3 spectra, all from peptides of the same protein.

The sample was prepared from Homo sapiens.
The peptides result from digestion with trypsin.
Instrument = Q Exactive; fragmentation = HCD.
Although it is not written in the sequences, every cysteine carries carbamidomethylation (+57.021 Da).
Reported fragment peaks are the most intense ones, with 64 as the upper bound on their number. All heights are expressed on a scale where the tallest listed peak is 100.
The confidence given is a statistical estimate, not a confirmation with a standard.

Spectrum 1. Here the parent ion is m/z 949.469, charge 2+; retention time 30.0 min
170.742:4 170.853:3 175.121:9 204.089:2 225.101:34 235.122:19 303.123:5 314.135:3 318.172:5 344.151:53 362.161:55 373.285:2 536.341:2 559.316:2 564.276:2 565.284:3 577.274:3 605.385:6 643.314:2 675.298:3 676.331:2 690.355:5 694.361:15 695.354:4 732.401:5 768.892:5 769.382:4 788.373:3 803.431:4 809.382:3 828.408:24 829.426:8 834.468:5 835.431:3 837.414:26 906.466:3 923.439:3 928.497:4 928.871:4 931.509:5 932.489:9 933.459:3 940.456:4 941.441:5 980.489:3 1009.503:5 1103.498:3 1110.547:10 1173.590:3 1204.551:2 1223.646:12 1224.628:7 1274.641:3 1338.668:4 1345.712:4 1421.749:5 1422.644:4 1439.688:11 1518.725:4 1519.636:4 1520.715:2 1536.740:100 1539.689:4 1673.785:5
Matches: {"SHHPTDITSLDQYVER": "99%"}
Labelled peaks: [(1536.740, "y13+"), (362.161, "b3+"), (344.151, "b3-H2O+"), (225.101, "b2+"), (837.414, "y14++"), (828.408, "y14-H2O++"), (235.122, "internal HP"), (694.361, "y5+"), (1223.646, "y10+"), (1439.688, "y12+"), (1110.547, "y9+"), (175.121, "y1+"), (1673.785, "y14+"), (1009.503, "y8+"), (768.892, "y13++"), (940.456, "p-H2O++"), (1518.725, "y13-H2O+"), (1338.668, "y11+"), (675.298, "b6+"), (314.135, "internal PTD"), (788.373, "b7+"), (809.382, "y6+"), (1204.551, "b11+"), (676.331, "y5-H2O+")]

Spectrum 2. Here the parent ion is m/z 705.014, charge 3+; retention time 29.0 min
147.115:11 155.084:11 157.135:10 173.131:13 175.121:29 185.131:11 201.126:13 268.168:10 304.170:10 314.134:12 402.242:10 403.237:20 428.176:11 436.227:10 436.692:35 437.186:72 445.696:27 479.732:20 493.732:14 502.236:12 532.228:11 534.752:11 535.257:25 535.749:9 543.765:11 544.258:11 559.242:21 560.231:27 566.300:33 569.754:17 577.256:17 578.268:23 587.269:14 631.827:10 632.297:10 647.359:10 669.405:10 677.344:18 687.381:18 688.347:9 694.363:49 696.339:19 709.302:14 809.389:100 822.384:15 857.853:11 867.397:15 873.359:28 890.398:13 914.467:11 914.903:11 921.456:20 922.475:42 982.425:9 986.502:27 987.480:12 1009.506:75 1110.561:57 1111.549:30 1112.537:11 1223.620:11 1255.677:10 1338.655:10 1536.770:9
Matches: {"QSSHHPTDITSLDQYVER": "99%"}
Labelled peaks: [(809.389, "y6+"), (1009.506, "y8+"), (437.186, "b8-NH3++"), (1110.561, "y9+"), (694.363, "y5+"), (922.475, "y7+"), (436.692, "b8-H2O++"), (566.300, "y4+"), (175.121, "y1+"), (873.359, "b8-NH3+"), (560.231, "b5-NH3+"), (445.696, "b8++"), (559.242, "b5-H2O+"), (403.237, "y3+"), (577.256, "b5+"), (587.269, "b11-H2O++"), (493.732, "b9-NH3++"), (173.131, "internal SL-CO"), (890.398, "b8+"), (201.126, "internal SL"), (502.236, "b9++"), (544.258, "b10-NH3++"), (543.765, "b10-H2O++"), (1338.655, "y11+"), (304.170, "y2+"), (1536.770, "y13+")]

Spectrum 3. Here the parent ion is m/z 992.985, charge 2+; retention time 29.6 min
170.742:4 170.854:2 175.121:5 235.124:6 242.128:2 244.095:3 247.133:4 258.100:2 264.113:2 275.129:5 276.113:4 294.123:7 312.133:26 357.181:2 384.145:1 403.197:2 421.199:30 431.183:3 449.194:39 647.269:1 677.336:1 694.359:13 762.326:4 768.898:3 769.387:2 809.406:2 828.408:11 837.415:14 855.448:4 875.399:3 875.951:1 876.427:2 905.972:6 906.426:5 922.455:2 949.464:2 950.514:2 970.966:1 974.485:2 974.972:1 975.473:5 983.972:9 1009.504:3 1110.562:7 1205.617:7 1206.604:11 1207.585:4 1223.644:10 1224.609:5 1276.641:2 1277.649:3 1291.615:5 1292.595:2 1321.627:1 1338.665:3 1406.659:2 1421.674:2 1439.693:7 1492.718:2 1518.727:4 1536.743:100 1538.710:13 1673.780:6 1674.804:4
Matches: {"SSHHPTDITSLDQYVER": "99%"}
Labelled peaks: [(1536.743, "y13+"), (449.194, "b4+"), (421.199, "a4+"), (312.133, "b3+"), (837.415, "y14++"), (694.359, "y5+"), (828.408, "y14-H2O++"), (1206.604, "y10-NH3+"), (1223.644, "y10+"), (983.972, "p-H2O++"), (294.123, "b3-H2O+"), (1205.617, "y10-H2O+"), (1439.693, "y12+"), (1110.562, "y9+"), (275.129, "internal HH"), (175.121, "y1+"), (1291.615, "b12+"), (762.326, "b7+"), (1518.727, "y13-H2O+"), (247.133, "internal HH-CO"), (1009.504, "y8+"), (1338.665, "y11+"), (875.399, "b8+"), (244.095, "internal DQ"), (431.183, "b4-H2O+"), (768.898, "y13++"), (1421.674, "y12-H2O+"), (357.181, "internal LDQ"), (922.455, "y7+"), (949.464, "y16++"), (1321.627, "y11-NH3+"), (677.336, "y5-NH3+")]

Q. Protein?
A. Endoplasmin (HSP90B1, P14625).

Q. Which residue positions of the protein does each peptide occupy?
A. QSSHHPTDITSLDQYVER (513-530), SSHHPTDITSLDQYVER (514-530), SHHPTDITSLDQYVER (515-530).

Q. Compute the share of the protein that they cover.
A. Residue count: 18 covered of 803 total (2%).